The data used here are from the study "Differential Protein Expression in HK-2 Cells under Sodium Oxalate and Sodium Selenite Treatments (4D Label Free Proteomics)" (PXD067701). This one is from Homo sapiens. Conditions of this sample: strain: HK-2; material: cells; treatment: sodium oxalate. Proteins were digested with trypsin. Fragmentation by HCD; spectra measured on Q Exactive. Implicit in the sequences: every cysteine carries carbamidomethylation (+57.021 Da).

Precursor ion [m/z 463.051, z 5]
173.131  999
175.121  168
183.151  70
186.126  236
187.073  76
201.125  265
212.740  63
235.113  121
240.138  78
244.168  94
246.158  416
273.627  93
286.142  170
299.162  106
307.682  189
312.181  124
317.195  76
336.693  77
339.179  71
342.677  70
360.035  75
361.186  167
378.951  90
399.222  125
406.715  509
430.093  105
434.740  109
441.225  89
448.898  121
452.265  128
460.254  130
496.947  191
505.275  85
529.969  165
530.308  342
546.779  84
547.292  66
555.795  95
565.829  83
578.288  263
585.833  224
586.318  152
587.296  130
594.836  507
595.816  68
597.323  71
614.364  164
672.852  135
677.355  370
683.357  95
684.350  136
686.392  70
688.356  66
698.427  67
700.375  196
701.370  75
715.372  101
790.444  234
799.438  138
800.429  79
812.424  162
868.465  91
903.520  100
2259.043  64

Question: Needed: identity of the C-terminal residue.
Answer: Arginine, symbol R.

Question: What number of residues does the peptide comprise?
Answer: The peptide is 21 residues long.

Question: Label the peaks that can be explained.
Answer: 175.121 -> y1 +R | 246.158 -> y2 +A | 361.186 -> y3 +D | 460.254 -> y4 +V | 597.323 -> y5 +H | 299.162 -> y5++ | 684.350 -> y6 +S | 342.677 -> y6++ | 399.222 -> y7++ +L | 868.465 -> y8 +A | 434.740 -> y8++ | 688.356 -> y13++ | 700.375 -> b6 | 799.438 -> b7 +V | 555.795 -> b10++ +HSS | 672.852 -> b12++ +PH | 448.898 -> b12+++ | 546.779 -> b10-H2O++ | 201.125 -> a2 | 286.142 -> int. VDA

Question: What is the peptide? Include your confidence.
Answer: LDRDSLVHSSPHVALSHVDAR
Estimated confidence: 0.99
Lower-ranked matches: none close
Likely interfering peptide: TVEGVLIVHEHR (3+), giving 312.181 -> y2 | 441.225 -> y3 | 578.288 -> y4 | 677.355 -> y5 | 790.444 -> y6 | 903.520 -> y7